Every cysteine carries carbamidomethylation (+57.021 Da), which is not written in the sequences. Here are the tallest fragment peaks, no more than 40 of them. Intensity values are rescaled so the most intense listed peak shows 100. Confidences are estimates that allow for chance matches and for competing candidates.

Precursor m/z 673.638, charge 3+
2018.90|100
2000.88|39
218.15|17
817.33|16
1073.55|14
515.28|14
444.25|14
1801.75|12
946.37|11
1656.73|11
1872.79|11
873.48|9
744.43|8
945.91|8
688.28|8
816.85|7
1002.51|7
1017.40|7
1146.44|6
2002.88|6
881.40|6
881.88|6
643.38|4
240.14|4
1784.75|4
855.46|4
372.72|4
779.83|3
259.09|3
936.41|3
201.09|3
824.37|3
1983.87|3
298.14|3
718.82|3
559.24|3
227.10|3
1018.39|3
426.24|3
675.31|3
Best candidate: KEDDAEEEAEETKAPEAK (confidence 99%)
Mods: none; Formula: C82H131N21O38; Monoisotopic mass: 2017.8964 Da; Explained intensity: 78%; Backbone bonds with an ion: 14 of 17; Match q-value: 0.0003; Protein match: Neurofilament medium polypeptide (LOC113038718, A0A6P6J0H0); Residues: 554-571; Precursor neutral mass: 2017.892 Da; Order taken from the database: D3-A5, P15-E16
Assignments:
mz,ion
201.09,AE internal
218.15,y2
227.10,PE internal
240.14,b2-18
259.09,EE internal
298.14,APE internal
372.72,y7(2+)
426.24,y4-18
444.25,y4
515.28,y5
559.24,b5
643.38,y6
688.28,b6
744.43,y7
779.83,b14-17(2+)
817.33,b7
855.46,y8-18
873.48,y8
881.40,y16(2+)
945.91,y17(2+)
946.37,b8
1002.51,y9
1017.40,b9
1073.55,y10
1146.44,b10
1784.75,b16-17
1801.75,b16
1872.79,b17
2018.90,prec

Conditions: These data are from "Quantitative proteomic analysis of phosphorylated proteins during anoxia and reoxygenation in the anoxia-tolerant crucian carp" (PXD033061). Derived from Carassius carassius. Sample details: material: brain; extract: phosphopeptides (TiO2 enrichment). For digestion, trypsin was used. Which instrument? Q Exactive.